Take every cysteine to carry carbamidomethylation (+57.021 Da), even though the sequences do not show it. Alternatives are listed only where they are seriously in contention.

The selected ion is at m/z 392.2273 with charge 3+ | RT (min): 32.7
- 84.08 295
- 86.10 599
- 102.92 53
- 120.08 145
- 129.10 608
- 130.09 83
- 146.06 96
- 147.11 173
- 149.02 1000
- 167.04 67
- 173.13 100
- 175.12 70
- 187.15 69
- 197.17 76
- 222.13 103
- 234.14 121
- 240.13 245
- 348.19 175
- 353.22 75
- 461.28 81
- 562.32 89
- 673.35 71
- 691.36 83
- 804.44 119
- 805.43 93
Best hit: IEKLETINSK 99%
Share of listed intensity explained: 55%
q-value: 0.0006
Protein match: Conserved domain protein (SP_1363, A0A0H2UQG8)
Neutral mass: 1173.660 Da
Residues the ladder does not order: I1-K3
Annotation:
y1	147.11
y2	234.14
y3	348.19
y4	461.28
y5	562.32
y6	691.36
y7	804.44
y1-H2O	129.10
y1-NH3	130.09
y6-H2O	673.35
b3-H2O	353.22
K-NH3 immonium	84.08
L/I immonium	86.10

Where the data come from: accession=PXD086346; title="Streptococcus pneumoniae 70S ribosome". Taxonomy: Streptococcus pneumoniae TIGR4. Purified 70S ribosomes were lysed in LDS buffer with nuclease. 20 µg of protein was run partway into a 10% Bis-Tris gel and Coomassie stained. Each lane was cut into three slices and digested with trypsin. LC-MS/MS on a Q Exactive HF. enzyme=trypsin. Data were collected on Q Exactive HF.